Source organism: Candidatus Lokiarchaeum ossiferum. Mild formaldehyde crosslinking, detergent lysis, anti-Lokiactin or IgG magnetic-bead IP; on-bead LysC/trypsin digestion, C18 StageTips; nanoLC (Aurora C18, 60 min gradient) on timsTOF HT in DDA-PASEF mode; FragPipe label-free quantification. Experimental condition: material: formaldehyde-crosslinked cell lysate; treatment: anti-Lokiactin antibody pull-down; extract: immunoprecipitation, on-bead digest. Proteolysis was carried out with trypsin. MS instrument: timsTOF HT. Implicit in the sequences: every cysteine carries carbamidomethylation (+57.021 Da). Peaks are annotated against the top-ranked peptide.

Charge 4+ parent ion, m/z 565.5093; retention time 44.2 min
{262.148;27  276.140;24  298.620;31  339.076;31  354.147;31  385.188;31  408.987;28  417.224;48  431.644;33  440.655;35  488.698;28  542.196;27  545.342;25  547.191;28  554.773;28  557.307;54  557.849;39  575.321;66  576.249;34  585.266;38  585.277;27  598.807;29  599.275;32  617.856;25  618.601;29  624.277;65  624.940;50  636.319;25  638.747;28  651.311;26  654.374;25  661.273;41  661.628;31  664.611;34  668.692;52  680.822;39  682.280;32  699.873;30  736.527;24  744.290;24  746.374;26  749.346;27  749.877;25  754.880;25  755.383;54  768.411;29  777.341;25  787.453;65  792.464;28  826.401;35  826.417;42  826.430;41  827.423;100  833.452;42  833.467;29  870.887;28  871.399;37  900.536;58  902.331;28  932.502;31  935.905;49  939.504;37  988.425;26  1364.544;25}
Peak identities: 262.148: y2 | 585.277: y5 | 755.383: y7 | 826.417: y8 | 276.140: y8+++ | 939.504: y9 | 935.905: y17++ | 624.277: y17+++
Top hit: IFQMDEHMGCAIAGLHADSR
Match probability: 0.90
Close rivals: none
Theoretical neutral mass: 2258.0031 Da; Error: +2.2 ppm; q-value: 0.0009; Source protein: Proteasome subunit alpha (NEF87_003031, A0ABY6HTK3); Measured neutral mass: 2258.008 Da